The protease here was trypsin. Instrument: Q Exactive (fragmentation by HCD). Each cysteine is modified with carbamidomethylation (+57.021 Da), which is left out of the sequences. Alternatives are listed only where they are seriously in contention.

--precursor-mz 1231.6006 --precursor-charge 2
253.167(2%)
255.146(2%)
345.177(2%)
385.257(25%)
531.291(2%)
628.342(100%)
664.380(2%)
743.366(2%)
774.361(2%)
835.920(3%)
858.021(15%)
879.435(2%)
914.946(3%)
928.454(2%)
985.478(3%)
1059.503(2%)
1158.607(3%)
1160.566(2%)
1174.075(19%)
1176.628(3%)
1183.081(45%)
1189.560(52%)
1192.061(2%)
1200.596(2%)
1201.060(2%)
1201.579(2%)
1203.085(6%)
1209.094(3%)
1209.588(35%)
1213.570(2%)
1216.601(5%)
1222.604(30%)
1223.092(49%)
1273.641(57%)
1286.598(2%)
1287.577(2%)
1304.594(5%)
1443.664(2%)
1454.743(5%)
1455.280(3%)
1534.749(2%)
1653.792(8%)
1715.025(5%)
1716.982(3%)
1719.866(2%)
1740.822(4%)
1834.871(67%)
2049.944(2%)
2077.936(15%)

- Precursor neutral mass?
  Take the m/z, subtract 1.00728, multiply what remains by 2, and you get 2461.187 Da.

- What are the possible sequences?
  ATATSTTASPLRDGFGGQDGGELRP
P(correct): 0.99
Could also be: none

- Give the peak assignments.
  y_2-NH3 255.146 | b_4 345.177 | y_3 385.257 | y_6 628.342 | y_7 743.366 | b_9-H2O 774.361 | y_16++ 835.920 | y_17++ 879.435 | y_18++ 914.946 | y_9 928.454 | y_10 985.478 | y_21++ 1059.503 | b_12 1158.607 | b_24++ 1174.075 | y_12 1189.560 | precursor-H2O++ 1222.604 | precursor-NH3++ 1223.092 | b_13 1273.641 | y_13-H2O 1286.598 | y_13-NH3 1287.577 | y_13 1304.594 | y_14-NH3 1443.664 | b_16 1534.749 | y_16-NH3 1653.792 | y_17-NH3 1740.822 | b_19 1834.871 | a_22 2049.944 | b_22 2077.936